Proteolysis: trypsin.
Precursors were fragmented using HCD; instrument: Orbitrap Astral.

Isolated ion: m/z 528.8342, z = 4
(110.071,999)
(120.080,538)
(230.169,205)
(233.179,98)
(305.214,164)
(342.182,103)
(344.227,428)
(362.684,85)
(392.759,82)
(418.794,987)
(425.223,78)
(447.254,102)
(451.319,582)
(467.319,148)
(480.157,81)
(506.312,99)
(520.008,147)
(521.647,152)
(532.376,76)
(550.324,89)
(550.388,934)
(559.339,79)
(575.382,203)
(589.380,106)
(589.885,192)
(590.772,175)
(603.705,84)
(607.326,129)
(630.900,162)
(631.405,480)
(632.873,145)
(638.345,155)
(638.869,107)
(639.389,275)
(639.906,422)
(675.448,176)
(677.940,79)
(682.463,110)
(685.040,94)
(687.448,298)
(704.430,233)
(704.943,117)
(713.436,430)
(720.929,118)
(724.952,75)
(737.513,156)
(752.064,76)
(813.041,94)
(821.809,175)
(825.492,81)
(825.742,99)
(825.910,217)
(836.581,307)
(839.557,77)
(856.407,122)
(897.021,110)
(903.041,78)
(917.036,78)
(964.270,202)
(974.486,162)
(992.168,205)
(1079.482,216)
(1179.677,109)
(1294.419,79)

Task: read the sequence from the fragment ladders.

The neutral mass of the precursor (m/z 528.8342, 4+) is 2111.308 Da.

With water plus a proton (19.018) as the starting point, the y ladder from the C-terminus reads:
y1 451.319: +432.301 = K(+304.21)
y2 550.388: +99.069 = V
y3 687.448: +137.060 = H
y? 1179.677: +492.229 = an open gap
From the final y ion to the full peptide (MH+): 932.64 = an open gap

b series | from N-terminus | start H+ (1.007):
b1 737.513: +736.506 = K(+304.21) with the terminal +304.21
b2 836.581: +99.068 = V

Joining the ladders at b 836.581 and y 1179.677: 97.06 = P

That gives [TMTpro]-K[TMTpro]VP<492.229>HVK[TMTpro]; these steps do not settle the rest.

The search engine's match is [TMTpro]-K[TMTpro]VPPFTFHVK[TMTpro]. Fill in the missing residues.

The gap of 492.229 is PFTF, calculated 492.237.
The peptide's calculated mass is 2111.308 Da.

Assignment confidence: secure
Fragment assignments:
451.319,y1
550.388,y2
687.448,y3
344.227,y3++
1179.677,y7
638.869,y8++
737.513,b1
836.581,b2
418.794,b2++
467.319,b3++
589.380,b5++
639.906,b6++
713.436,b7++
521.647,b8+++
532.376,y2-H2O
630.900,b6-H2O++
704.430,b7-H2O++
342.182,internal-PPF
110.071,Imm-H
120.080,Imm-F
305.214,tag ion